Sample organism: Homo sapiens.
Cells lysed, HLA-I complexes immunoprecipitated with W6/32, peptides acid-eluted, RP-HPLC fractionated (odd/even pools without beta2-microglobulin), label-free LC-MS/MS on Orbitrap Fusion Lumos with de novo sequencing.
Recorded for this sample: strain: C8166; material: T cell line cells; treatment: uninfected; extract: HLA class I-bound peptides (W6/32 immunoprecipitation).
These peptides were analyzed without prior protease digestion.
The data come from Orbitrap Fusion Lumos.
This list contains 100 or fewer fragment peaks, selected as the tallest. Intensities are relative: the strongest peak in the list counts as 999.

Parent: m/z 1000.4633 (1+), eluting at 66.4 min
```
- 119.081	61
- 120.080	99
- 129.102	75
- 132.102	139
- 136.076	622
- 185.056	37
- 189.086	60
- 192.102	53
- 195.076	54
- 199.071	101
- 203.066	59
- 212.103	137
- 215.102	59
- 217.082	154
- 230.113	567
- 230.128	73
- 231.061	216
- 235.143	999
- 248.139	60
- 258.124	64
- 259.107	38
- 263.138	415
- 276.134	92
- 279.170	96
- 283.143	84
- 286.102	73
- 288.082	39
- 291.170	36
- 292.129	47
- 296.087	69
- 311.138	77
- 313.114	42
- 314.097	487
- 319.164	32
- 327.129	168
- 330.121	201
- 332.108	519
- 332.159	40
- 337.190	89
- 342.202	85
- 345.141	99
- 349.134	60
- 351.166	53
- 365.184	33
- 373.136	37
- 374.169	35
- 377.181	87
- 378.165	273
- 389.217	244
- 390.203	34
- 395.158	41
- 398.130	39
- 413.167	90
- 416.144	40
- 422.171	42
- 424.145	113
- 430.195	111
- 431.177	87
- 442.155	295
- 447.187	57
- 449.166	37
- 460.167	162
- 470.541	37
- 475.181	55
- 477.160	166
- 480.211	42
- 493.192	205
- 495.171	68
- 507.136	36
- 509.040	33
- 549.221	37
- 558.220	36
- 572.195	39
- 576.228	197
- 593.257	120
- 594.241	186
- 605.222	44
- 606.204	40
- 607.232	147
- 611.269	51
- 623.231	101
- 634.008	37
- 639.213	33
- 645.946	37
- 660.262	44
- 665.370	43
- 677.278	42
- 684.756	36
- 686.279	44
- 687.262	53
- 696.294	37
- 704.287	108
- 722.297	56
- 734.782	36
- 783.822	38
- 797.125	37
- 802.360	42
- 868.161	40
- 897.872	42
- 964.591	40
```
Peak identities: a2 at 235.143; imm. Y at 136.076; internal-DDT at 332.108; internal-DDT-H2O at 314.097; b2 at 263.138; b3 at 378.165; y3-H2O at 389.217; b4 at 493.192; b5-H2O at 576.228; b5 at 594.241; internal-DTQ-H2O at 327.129; internal-DDTQ at 460.167; y1 at 132.102; b6-H2O at 704.287; imm. F at 120.080; internal-DTQ at 345.141; y2 at 279.170; internal-VDDT at 431.177; internal-TQF at 377.181; b6 at 722.297; b4-H2O at 475.181
Proposed peptide: YVDDTQFL
How sure: 0.99
Modified residues: none
Molecular formula: C46H65N9O16
Precursor error: +1.1 ppm
Share of listed intensity explained: 48%
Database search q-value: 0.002
Organism: Homo sapiens
Neutral mass: 999.456 Da
Residues the ladder does not order: Y1-V2